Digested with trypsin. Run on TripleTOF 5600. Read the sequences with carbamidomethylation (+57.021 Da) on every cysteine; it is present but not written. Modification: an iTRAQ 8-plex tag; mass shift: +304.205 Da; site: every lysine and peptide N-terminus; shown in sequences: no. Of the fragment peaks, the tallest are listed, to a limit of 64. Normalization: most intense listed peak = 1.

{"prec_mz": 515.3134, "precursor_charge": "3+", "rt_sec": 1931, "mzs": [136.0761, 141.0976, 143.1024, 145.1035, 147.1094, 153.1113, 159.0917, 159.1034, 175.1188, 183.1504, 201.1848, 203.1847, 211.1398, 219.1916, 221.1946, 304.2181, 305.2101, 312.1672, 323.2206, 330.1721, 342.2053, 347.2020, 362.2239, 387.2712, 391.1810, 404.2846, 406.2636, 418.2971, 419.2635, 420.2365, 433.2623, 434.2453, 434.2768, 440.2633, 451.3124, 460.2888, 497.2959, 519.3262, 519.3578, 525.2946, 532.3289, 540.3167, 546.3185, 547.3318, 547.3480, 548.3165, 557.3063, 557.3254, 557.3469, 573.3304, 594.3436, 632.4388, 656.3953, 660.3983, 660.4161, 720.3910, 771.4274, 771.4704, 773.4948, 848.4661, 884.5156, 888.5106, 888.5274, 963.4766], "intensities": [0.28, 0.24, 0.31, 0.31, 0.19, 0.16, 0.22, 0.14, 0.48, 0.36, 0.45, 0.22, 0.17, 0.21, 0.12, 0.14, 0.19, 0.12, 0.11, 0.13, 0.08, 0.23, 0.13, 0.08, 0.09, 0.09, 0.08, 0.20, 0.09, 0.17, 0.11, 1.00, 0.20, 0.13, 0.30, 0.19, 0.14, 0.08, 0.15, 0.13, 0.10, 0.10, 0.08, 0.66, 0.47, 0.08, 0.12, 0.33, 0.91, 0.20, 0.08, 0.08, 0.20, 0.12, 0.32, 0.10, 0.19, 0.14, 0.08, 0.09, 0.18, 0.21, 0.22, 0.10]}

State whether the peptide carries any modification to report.
No, none to report.

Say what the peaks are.
175.1188 -> y1, 347.2020 -> y3, 460.2888 -> y4, 557.3469 -> y5, 656.3953 -> y6, 771.4274 -> y7, 884.5156 -> y8, 547.3318 -> b2, 660.4161 -> b3, 773.4948 -> b4, 888.5274 -> b5, 330.1721 -> y3-17, 540.3167 -> y5-17, 434.2453 -> y8-17^2, 406.2636 -> a1, 632.4388 -> a3, 305.2101 -> tag ion

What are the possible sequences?
EIIIDVPLATR, probability 0.99